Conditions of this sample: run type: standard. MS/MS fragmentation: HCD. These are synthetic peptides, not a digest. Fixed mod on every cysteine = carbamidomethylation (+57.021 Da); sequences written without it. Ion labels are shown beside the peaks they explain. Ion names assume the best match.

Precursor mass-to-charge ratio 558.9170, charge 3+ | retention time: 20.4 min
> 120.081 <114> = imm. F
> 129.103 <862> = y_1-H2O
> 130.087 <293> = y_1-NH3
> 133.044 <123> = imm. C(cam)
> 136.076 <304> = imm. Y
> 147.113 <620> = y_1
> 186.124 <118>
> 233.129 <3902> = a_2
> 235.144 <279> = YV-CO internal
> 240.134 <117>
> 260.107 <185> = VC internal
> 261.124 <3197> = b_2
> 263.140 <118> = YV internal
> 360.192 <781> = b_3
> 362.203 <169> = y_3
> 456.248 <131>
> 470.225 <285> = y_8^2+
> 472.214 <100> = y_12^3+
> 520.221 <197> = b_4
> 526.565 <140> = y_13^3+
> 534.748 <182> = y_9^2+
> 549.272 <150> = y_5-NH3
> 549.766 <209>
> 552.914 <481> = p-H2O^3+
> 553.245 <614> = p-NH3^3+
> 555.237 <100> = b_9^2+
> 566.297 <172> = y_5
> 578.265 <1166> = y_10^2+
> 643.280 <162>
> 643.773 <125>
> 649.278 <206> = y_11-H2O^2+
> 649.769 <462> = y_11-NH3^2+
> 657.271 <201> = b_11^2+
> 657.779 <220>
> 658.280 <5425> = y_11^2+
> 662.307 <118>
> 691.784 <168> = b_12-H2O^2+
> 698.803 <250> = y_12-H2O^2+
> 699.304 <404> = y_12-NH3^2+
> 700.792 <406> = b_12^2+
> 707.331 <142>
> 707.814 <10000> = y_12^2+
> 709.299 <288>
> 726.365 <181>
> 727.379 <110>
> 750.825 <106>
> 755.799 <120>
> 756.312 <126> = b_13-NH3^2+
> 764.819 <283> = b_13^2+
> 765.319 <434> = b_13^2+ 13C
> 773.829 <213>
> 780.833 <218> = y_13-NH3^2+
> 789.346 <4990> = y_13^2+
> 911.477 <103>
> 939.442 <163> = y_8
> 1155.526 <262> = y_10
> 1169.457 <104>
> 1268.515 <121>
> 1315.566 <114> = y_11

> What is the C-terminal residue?
K (lysine).

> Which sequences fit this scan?
PYVCSECGRGFSQK
Certainty: very high